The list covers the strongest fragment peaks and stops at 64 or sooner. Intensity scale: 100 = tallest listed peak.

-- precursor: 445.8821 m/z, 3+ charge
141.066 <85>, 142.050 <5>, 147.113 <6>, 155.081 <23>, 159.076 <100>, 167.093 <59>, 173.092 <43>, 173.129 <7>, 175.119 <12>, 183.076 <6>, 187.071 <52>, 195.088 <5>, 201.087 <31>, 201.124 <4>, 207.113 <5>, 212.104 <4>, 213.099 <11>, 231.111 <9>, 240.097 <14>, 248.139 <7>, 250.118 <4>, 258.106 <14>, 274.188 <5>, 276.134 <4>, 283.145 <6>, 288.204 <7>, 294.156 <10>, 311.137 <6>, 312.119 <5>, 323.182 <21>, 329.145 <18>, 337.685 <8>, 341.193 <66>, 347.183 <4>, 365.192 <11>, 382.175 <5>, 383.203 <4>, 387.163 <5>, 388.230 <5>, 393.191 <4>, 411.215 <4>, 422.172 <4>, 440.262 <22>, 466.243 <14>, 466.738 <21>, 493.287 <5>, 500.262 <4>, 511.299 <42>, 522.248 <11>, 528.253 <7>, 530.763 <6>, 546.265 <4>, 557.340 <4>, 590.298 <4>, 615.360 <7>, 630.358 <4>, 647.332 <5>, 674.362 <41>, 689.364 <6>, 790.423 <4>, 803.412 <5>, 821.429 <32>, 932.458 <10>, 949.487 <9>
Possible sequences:
  GEAEQFYAVH(+57.02)K (prob. 0.85)
  GEAEQFYAVHK(+57.02) (prob. 0.05)
Molecular formula: C60H86N16O19
Calculated mass: 1334.6255 Da
Explained intensity: 64%
Backbone bonds with an ion: 9 of 10
Protein: Nucleoside diphosphate kinase (ndk, Q1LLI7)
Order not shown by the fragments: G1-E2
What each peak is under the best match: {"147.113": "y1", "341.193": "y2", "440.262": "y3", "511.299": "y4", "674.362": "y5", "337.685": "y5++", "821.429": "y6", "411.215": "y6++", "949.487": "y7", "187.071": "b2", "258.106": "b3", "323.182": "y2-H2O", "493.287": "y4-H2O", "932.458": "y7-NH3", "466.738": "y7-NH3++", "530.763": "y8-H2O++", "240.097": "b3-H2O", "159.076": "a2", "173.092": "int. EA-CO", "183.076": "int. EA-H2O", "201.087": "int. EA", "248.139": "int. QF-CO", "276.134": "int. QF", "283.145": "int. FY-CO", "294.156": "int. VH(+57.02)", "311.137": "int. FY", "329.145": "int. AEQ", "365.192": "int. AVH(+57.02)", "382.175": "int. FYA", "528.253": "int. YAVH(+57.02)"}

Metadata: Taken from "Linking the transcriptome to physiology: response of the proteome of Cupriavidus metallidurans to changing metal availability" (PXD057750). The biological material was derived from Cupriavidus metallidurans CH34. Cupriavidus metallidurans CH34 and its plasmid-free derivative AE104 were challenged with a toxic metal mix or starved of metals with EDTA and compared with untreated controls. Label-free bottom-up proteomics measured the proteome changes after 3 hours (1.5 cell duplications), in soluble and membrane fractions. Conditions of this sample: medium: Tris-buffered mineral salt medium with sodium gluconate. Proteolytic enzyme: trypsin. How were the spectra acquired? On Orbitrap Exploris 480, using HCD.